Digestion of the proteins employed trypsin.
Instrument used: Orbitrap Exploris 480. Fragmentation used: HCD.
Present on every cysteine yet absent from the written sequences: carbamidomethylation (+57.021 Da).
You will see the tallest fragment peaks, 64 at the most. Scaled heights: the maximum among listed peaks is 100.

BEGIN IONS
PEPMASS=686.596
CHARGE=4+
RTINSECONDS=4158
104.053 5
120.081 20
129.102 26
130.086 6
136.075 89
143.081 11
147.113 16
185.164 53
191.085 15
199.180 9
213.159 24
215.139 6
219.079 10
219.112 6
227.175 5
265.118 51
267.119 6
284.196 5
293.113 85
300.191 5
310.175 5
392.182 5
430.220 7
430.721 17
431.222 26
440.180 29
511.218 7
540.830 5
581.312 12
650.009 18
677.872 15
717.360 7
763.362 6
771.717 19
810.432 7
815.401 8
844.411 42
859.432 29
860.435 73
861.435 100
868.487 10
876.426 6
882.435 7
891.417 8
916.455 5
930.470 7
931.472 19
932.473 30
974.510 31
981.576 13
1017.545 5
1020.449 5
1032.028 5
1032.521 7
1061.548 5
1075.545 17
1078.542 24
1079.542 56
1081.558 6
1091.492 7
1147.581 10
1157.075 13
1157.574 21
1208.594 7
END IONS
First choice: VLSMYSDPEQREQEIKNISSVYK
Match confidence: 90%
Chemical formula: C119H191N31O41S
Explained intensity: 36%
Bond coverage: 9 of 22
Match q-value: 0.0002
Residues whose order the peaks leave open: V1-L2, P8-K16, N17-V21
Fragment matches: 136.075: Y immonium, 185.164: a2, 844.411: y21+++, 974.510: y16++, 129.102: y1-H2O, 213.159: b2, 1157.574: y19++ iso1, 771.717: y19+++, 650.009: y16+++, 1075.545: y18++, 147.113: y1, 1157.075: y19++, 815.401: y20+++, 717.360: y18+++, 1032.521: y17++ iso1, 1208.594: b21-H2O++, 810.432: y7, 130.086: y1-NH3, 1032.028: y17++, 310.175: y2, 300.191: b3, 104.053: M immonium
Likely also present: YEFAPIQNMEK (2+, m/z 685.32): 293.113: b2, 440.180: b3, 511.218: b4, 859.432: y7, 930.470: y8